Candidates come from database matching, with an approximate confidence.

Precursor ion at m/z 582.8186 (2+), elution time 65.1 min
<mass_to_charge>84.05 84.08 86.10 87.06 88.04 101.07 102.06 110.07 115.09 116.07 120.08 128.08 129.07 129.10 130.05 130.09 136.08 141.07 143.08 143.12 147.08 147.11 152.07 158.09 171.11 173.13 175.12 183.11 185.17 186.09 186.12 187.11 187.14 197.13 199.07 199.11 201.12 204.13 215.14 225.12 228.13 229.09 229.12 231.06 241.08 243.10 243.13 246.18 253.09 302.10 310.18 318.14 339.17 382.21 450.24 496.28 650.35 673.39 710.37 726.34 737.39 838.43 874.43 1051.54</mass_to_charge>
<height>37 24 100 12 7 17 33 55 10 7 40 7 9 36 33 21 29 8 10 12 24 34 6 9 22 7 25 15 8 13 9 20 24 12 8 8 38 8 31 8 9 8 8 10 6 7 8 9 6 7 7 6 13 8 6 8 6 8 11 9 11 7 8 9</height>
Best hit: LGGNLDVK[Carboxymethyl]YK
Confidence in the match: 75%
Identified fragments: {"L/I immonium": 86.10, "y1-H2O": 129.10, "y1": 147.11, "Y immonium": 136.08, "K-NH3 immonium": 84.08, "b2": 171.11, "y1-NH3": 130.09, "a2": 143.12, "N immonium": 87.06, "y5": 710.37, "b3": 228.13, "y9": 1051.54, "y3": 496.28, "int(GGN)": 229.09, "D immonium": 88.04, "y2": 310.18, "b8-NH3": 838.43}

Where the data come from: Species listed for the study: Caenorhabditis elegans and Homo sapiens. Proteins were proteolysed with trypsin. Spectra were acquired by HCD fragmentation; the instrument was Q Exactive HF.